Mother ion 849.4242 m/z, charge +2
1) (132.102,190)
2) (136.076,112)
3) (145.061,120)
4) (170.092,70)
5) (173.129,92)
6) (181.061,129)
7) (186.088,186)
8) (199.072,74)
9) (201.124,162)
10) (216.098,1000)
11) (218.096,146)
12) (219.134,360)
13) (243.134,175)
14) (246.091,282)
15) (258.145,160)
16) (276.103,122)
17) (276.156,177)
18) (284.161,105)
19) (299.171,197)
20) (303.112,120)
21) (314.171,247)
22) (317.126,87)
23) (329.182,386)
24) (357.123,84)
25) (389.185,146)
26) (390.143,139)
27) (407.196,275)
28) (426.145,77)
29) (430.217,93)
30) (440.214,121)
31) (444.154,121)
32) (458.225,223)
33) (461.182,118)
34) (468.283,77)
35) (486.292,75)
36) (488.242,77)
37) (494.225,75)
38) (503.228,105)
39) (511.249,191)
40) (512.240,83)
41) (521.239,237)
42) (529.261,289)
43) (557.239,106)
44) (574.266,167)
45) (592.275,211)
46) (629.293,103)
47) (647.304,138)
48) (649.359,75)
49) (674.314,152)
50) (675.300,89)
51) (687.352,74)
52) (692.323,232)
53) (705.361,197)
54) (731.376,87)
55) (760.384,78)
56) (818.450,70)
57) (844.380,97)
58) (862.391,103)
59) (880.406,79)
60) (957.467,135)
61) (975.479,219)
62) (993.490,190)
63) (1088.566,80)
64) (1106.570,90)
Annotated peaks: y1 at 132.10, Imm-Y at 136.08, int(GS) at 145.06, int(AN) at 186.09, b2-NH3 at 199.07, y2-H2O at 201.12, b2 at 216.10, int(NM-CO) at 218.10, y2 at 219.13, int(LE) at 243.13, int(NM) at 246.09, y3-H2O at 258.15, int(MGS) at 276.10, y3 at 276.16, int(LAN) at 299.17, int(NMG) at 303.11, int(LEA) at 314.17, int(ANM) at 317.13, b3 at 329.18, y4-H2O at 389.19, int(NMGS) at 390.14, y4 at 407.20, b4-H2O at 440.21, b4 at 458.23, y5-H2O at 503.23, b5-H2O at 511.25, b5-NH3 at 512.24, y5 at 521.24, b5 at 529.26, y6-H2O at 574.27, y6 at 592.28, b6-H2O at 674.31, b6-NH3 at 675.30, y7-H2O at 687.35, b6 at 692.32, y7 at 705.36, y8 at 818.45, b8-H2O at 862.39, b8 at 880.41, b9-H2O at 975.48, b9 at 993.49, b10-H2O at 1088.57, b10 at 1106.57
Leading candidate: SQLEAYSTLLANMGSL [0.99]
Monoisotopic mass: 1696.8342 Da
Share of listed intensity explained: 80%
Taxon: Homo sapiens
Observed mass: 1696.834 Da
Residues the ladder does not order: S1-Q2, S7-T8

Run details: Derived from Homo sapiens. Dissociation method: HCD.